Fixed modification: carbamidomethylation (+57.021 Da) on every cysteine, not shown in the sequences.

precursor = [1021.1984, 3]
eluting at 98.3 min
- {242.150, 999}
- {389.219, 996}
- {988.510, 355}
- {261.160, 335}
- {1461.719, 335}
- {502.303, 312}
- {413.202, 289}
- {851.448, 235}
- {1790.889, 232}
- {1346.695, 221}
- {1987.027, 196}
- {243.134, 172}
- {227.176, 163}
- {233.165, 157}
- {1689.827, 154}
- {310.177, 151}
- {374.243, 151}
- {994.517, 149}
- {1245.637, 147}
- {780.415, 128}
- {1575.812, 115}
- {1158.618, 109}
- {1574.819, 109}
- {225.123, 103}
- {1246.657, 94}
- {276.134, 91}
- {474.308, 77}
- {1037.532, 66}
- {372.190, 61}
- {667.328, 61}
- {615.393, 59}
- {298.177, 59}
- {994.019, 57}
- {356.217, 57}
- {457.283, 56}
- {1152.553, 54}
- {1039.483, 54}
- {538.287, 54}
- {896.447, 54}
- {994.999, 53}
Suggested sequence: IQFLIIEMSPVTDIDTSGIHALEDLYK (prob. 0.99)
Monoisotopic mass: 3060.5729 Da; Precursor error: +0.1 ppm; Explained intensity: 93%; Backbone bonds with an ion: 19 of 26
Interpreted peaks:
- {242.150, 999} = b2
- {389.219, 996} = b3
- {988.510, 355} = y8
- {261.160, 335} = int FL
- {1461.719, 335} = y13
- {502.303, 312} = b4
- {413.202, 289} = int PVTD
- {851.448, 235} = y7
- {1790.889, 232} = y16
- {1346.695, 221} = y12
- {1987.027, 196} = y18
- {243.134, 172} = int IE
- {227.176, 163} = int LI
- {233.165, 157} = int FL-28
- {1689.827, 154} = y15
- {310.177, 151} = y2
- {374.243, 151} = int FLI
- {994.517, 149} = ?
- {1245.637, 147} = y11
- {780.415, 128} = y6
- {1575.812, 115} = y14 iso1
- {1158.618, 109} = y10
- {1574.819, 109} = y14
- {225.123, 103} = b2-17
- {1246.657, 94} = ?
- {276.134, 91} = int QF
- {474.308, 77} = a4
- {1037.532, 66} = y19^2
- {372.190, 61} = b3-17
- {667.328, 61} = y5
- {615.393, 59} = b5
- {298.177, 59} = int PVT
- {994.019, 57} = y18^2
- {356.217, 57} = int IIE
- {457.283, 56} = ?
- {1152.553, 54} = ?
- {1039.483, 54} = ?
- {538.287, 54} = y4
- {896.447, 54} = ?
- {994.999, 53} = ?

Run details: Organism: Arabidopsis thaliana. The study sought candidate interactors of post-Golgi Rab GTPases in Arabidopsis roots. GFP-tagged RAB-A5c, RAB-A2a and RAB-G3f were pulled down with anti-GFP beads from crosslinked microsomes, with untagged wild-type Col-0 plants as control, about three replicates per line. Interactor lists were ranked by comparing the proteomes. Sample conditions: strain: Col-0; material: roots; treatment: naphthyl acetic acid; dose: 5 µM; time: 3 days after treatment (17 days growth); medium: 0.3x Murashige and Skoog, 1% sucrose, liquid; extract: anti-GFP co-immunoprecipitation of crosslinked microsomes. Protease for the digest: trypsin. Mass spectrometer: Q Exactive.